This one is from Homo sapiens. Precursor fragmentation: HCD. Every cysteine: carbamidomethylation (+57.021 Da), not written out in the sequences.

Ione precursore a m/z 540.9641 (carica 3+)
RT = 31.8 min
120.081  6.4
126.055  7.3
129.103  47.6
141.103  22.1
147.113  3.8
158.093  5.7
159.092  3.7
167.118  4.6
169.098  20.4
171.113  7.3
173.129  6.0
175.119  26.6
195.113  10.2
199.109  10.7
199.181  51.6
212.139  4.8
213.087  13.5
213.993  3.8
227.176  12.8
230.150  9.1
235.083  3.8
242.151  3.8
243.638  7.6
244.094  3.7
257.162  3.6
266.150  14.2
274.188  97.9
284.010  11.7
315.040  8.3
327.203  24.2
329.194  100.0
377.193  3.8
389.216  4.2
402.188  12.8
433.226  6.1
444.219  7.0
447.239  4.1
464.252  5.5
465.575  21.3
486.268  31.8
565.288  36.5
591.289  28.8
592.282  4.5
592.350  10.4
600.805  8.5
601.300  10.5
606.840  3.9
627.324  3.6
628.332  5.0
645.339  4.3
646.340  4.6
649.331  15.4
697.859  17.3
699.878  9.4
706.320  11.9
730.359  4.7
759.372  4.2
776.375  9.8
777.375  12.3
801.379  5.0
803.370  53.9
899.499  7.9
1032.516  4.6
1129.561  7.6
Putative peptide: IIPPAPTKPDFDGPR
Confidence: 0.99
Alternative assignments: none
Mods: none
Elemental formula: C75H117N19O21
Share of listed intensity explained: 63%
Source protein: Sorting nexin-5 (SNX5, Q9Y5X3)
Residues: 89-103
Species: Homo sapiens
Stretches of unproven order: T7-K8, G13-P14
Peak identities:
120.081 → Imm-F
141.103 → PA-CO internal
158.093 → y1-NH3
167.118 → PP-CO internal
169.098 → PA internal
171.113 → PT-CO internal
175.119 → y1
195.113 → PP internal
199.109 → PT internal
199.181 → a2
212.139 → TK-H2O internal
213.087 → PD internal
227.176 → b2
230.150 → TK internal
266.150 → PPA internal
327.203 → PTK internal
329.194 → y3
402.188 → y7++
433.226 → y12+++
444.219 → y4
464.252 → PPAPT internal
465.575 → y13+++
565.288 → y10++
591.289 → y5
592.350 → PPAPTK internal
600.805 → y11++
649.331 → y12++
697.859 → y13++
706.320 → y6
803.370 → y7
1032.516 → y9
1129.561 → y10